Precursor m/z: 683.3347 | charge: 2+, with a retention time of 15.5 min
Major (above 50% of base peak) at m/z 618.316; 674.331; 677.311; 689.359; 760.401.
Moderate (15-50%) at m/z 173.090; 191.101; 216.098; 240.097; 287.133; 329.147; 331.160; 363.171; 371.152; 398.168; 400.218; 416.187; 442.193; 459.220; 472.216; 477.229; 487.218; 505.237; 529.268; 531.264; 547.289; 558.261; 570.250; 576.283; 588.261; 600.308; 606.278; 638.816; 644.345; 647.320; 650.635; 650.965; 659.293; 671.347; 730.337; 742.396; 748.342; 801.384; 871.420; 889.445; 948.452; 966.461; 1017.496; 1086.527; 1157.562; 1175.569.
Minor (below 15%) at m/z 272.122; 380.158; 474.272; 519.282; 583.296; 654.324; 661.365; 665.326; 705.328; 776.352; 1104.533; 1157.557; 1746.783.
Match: LASQFAAAEQSATA
Estimated confidence: confident
Monoisotopic mass: 1364.6572 Da
Observed mass: 1364.655 Da
Annotation: 173.09: y2-H2O; 191.10: y2; 216.10: SQ internal; 272.12: AAE internal; 287.13: ASQ internal; 329.15: AEQ internal; 331.16: y4-H2O; 400.22: b4; 459.22: y5-H2O; 477.23: y5; 529.27: b5-H2O; 547.29: b5; 588.26: y6-H2O; 600.31: b6-H2O; 606.28: y6; 618.32: b6; 659.29: y7-H2O; 661.37: a7; 671.35: b7-H2O; 674.33: precursor-H2O 2+; 677.31: y7; 689.36: b7; 730.34: y8-H2O; 742.40: b8-H2O; 748.34: y8; 760.40: b8; 801.38: y9-H2O; 871.42: b9-H2O; 889.45: b9; 948.45: y10-H2O; 966.46: y10; 1017.50: b10; 1086.53: b11-H2O; 1104.53: b11; 1157.56: b12-H2O; 1175.57: b12

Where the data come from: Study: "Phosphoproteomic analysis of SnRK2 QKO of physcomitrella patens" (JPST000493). Recorded for this sample: organism: Physcomitrella patens. The proteins were cleaved with trypsin. Analysis was carried out on TripleTOF 5600.